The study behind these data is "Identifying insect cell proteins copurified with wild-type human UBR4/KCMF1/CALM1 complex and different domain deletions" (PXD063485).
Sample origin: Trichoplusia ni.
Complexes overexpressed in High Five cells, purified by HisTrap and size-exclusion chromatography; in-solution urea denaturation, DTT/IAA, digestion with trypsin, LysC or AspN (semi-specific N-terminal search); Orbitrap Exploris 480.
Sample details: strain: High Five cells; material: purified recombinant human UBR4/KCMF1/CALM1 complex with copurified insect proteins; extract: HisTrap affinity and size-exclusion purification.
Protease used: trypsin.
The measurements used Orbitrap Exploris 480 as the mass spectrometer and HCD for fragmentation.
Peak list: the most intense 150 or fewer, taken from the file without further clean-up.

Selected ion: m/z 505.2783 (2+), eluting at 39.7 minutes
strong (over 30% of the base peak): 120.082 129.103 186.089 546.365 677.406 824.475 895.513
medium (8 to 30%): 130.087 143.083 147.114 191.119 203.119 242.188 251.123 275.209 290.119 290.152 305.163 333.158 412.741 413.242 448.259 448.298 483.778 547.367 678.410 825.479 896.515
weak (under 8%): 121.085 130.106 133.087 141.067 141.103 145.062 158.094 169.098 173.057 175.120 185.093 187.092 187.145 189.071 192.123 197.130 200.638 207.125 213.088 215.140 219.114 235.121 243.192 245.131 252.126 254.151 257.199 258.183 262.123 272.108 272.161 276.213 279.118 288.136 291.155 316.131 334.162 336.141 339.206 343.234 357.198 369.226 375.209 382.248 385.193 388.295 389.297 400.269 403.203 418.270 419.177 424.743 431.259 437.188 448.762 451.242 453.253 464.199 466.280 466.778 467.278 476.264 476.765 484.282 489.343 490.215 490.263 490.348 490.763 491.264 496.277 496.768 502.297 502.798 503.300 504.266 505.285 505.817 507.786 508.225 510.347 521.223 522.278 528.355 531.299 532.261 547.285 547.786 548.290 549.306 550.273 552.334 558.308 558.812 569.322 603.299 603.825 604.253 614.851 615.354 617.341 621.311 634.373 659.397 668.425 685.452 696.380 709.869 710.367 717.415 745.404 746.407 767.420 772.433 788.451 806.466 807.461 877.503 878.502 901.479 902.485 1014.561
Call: (carb)-AAFMGTLKK
Chance of being right: 90%
Modified residues: carbamylation on the N-terminus | Molecular formula: C45H76N12O12S | Theoretical neutral mass: 1008.5426 Da | Precursor mass error: -0.6 ppm | Bond coverage: 8 of 8 | Source protein: 60S ribosomal protein L3 (LOC113506956, A0A7E5WYP5) | Observed mass: 1008.542 Da | Residues whose order the peaks leave open: none
Fragment matches: 120.082 imm F | 121.085 imm F M+1 | 129.103 y1-H2O | 130.087 y1-NH3 | 130.106 y1-H2O M+1 | 147.114 y1 | 158.094 a2 | 186.089 b2 | 187.092 b2 M+1 | 187.145 internal TL-CO | 189.071 internal MG | 191.119 internal AF-CO | 192.123 internal AF-CO M+1 | 197.130 internal TL-H2O | 215.140 internal TL | 219.114 internal AF | 242.188 internal LK | 243.192 internal LK M+1 | 251.123 internal FM-CO | 252.126 internal FM-CO M+1 | 254.151 internal GTL-H2O | 257.199 y2-H2O | 258.183 y2-NH3 | 272.108 internal MGT-H2O | 272.161 internal GTL | 275.209 y2 | 276.213 y2 M+1 | 279.118 internal FM | 290.119 internal MGT | 305.163 a3 | 333.158 b3 | 334.162 b3 M+1 | 336.141 internal FMG | 339.206 y6 2+ | 343.234 internal TLK | 388.295 y3 | 389.297 y3 M+1 | 403.203 internal MGTL | 412.741 y7 2+ | 413.242 y7 2+ M+1 | 437.188 internal FMGT | 448.259 y8 2+ | 448.762 y8 2+ M+1 | 464.199 b4 | 489.343 y4 | 490.348 y4 M+1 | 496.277 p-H2O 2+ | 496.768 p-NH3 2+ | 505.285 p 2+ | 521.223 b5 | 528.355 y5-H2O | 546.365 y5 | 547.367 y5 M+1 | 604.253 b6-H2O | 659.397 y6-H2O | 677.406 y6 | 678.410 y6 M+1 | 806.466 y7-H2O | 824.475 y7 | 825.479 y7 M+1 | 877.503 y8-H2O | 878.502 y8-H2O M+1 | 895.513 y8 | 896.515 y8 M+1